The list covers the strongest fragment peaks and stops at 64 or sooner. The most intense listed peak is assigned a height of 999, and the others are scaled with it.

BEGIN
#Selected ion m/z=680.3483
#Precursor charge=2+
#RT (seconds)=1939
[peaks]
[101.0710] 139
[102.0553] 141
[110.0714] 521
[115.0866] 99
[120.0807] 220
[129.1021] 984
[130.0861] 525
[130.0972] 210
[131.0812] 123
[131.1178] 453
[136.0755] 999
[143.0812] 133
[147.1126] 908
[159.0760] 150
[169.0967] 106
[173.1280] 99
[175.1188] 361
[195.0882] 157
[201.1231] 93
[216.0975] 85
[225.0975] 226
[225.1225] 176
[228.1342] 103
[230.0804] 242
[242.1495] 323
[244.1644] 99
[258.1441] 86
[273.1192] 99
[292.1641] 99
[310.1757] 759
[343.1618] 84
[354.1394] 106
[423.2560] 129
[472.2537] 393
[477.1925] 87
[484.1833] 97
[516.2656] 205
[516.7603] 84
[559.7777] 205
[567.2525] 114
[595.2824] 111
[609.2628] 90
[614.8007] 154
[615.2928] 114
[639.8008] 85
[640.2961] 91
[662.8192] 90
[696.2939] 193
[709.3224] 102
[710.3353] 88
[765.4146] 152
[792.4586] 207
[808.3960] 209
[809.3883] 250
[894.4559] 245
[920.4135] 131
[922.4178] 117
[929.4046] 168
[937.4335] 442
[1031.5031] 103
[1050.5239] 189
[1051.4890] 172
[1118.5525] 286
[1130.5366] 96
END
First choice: LQSHENVEIYK, very high, 99%
Modified residues: none; Monoisotopic mass: 1358.6830 Da; Intensity explained: 63%; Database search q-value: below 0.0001; Protein's organism: Drosophila melanogaster
Peak assignments: 136.0755 = immonium Y, 129.1021 = y1-H2O, 147.1126 = y1, 310.1757 = y2, 130.0861 = y1-NH3, 110.0714 = immonium H, 937.4335 = b8, 242.1495 = b2, 1118.5525 = y9, 894.4559 = y7, 225.0975 = int. SH, 808.3960 = b7, 559.7777 = y9^2, 516.2656 = y8^2, 1050.5239 = b9, 225.1225 = b2-NH3, 614.8007 = y10-H2O^2, 765.4146 = y6, 102.0553 = immonium E, 101.0710 = immonium Q, 920.4135 = b8-NH3, 423.2560 = y3, 615.2928 = y10-NH3^2, 595.2824 = b5, 354.1394 = int. SHE, 1031.5031 = y8, 709.3224 = b6, 292.1641 = y2-H2O, 216.0975 = int. QS, 343.1618 = int. ENV, 516.7603 = b9-H2O^2

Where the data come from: The biological material was derived from Drosophila melanogaster. Digestion was done with trypsin. Which instrument and fragmentation? Q Exactive and HCD.